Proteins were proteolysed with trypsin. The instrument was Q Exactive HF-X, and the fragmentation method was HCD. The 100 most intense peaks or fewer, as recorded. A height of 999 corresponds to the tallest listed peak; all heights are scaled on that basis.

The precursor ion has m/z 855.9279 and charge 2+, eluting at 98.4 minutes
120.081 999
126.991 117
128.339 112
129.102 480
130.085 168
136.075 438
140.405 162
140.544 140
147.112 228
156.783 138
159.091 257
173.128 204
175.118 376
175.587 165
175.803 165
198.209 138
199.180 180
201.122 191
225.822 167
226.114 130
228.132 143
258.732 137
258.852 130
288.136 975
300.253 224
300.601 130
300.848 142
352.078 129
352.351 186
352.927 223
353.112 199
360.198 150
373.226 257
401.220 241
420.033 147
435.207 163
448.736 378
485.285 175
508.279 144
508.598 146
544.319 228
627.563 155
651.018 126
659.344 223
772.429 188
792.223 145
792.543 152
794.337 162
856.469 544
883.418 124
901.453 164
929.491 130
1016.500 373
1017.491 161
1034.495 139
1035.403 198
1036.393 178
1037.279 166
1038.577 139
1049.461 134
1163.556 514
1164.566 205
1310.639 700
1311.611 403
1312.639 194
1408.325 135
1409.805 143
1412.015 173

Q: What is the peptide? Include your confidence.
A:
1. ACLIFFDEIDAIGGAR: 99%

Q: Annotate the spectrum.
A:
120.081: imm. F
175.118: y1
228.132: internal IGG
288.136: b3
360.198: y4
373.226: a4
401.220: b4
544.319: y6
659.344: y7
772.429: y8
1016.500: y10
1034.495: b9-18
1163.556: y11
1164.566: y11 iso1
1310.639: y12

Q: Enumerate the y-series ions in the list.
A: y1, y4, y6, y7, y8, y10, y11 and y12.

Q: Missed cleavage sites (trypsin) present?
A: Missed cleavages: none.